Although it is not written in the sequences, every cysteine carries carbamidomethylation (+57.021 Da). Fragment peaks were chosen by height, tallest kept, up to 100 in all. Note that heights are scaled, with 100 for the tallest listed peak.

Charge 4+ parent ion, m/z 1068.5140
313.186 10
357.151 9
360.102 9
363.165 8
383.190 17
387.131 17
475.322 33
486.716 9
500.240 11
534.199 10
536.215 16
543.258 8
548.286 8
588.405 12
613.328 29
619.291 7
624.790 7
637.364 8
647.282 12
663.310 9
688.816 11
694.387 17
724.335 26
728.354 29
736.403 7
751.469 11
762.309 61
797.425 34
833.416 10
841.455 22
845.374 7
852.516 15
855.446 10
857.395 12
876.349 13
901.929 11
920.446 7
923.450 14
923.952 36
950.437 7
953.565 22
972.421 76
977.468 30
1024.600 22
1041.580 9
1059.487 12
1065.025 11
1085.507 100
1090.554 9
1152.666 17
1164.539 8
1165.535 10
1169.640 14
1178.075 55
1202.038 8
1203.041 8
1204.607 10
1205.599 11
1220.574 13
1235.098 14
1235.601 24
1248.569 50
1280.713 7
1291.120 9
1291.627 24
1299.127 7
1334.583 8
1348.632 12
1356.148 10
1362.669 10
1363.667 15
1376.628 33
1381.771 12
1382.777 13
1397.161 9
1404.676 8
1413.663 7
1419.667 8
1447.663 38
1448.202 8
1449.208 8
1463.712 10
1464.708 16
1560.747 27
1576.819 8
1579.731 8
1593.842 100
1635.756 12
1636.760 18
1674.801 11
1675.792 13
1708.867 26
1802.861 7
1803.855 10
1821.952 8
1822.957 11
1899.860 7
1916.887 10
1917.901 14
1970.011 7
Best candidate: DRDLIDEDLYQALNQNPECFLDPDTQQATTYISLKK (99%)
PTMs: only the fixed ones
Molecular formula: C185H288N48O66S
Error: -2.5 ppm
Matched intensity: 71%
Cleavages seen: 26 of 35
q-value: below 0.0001
Organism: Sparus aurata
Stretches of unproven order: D1-L4, P17-E18, C19-F20, P23-D24, S33-K36
Identified fragments: {"y4": 475.322, "y5": 588.405, "y6": 751.469, "y7": 852.516, "y8": 953.565, "y9": 1024.600, "y10": 1152.666, "y11": 1280.713, "y12": 1381.771, "y14": 1593.842, "y14^2": 797.425, "y15": 1708.867, "y16": 1821.952, "y18^2": 1065.025, "y20^2": 1178.075, "y21^2": 1235.098, "y22^2": 1299.127, "y23^2": 1356.148, "y25^2": 1448.202, "b4": 500.240, "b5": 613.328, "b6": 728.354, "b7": 857.395, "b8": 972.421, "b8^2": 486.716, "b9": 1085.507, "b9^2": 543.258, "b10": 1248.569, "b10^2": 624.790, "b11": 1376.628, "b11^2": 688.816, "b12": 1447.663, "b12^2": 724.335, "b13": 1560.747, "b14": 1674.801, "b15": 1802.861, "b15^2": 901.929, "b16": 1916.887, "y14-NH3": 1576.819, "b16-NH3": 1899.860, "b16-NH3^2": 950.437, "a10": 1220.574, "a11": 1348.632, "a12": 1419.667, "internal QAL": 313.186, "internal NQN": 357.151, "internal DED": 360.102, "internal YQA": 363.165, "internal PEC": 387.131, "internal PECF": 534.199, "internal CFLD": 536.215, "internal PECFL": 647.282, "internal PECFLD": 762.309, "y21^2+i": 1235.601, "y12+i": 1382.777, "b14+i": 1675.792, "b15+i": 1803.855, "y16+i": 1822.957, "b16+i": 1917.901}

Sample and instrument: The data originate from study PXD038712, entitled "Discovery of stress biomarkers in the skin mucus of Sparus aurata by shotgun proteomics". Species of origin: Sparus aurata. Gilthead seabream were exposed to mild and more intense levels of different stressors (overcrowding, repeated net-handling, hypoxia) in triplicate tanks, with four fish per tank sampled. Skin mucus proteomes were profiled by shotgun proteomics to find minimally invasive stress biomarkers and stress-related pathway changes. Sample details: material: skin mucus; treatment: hypoxia. Proteolytic enzyme: trypsin. Run on Q Exactive.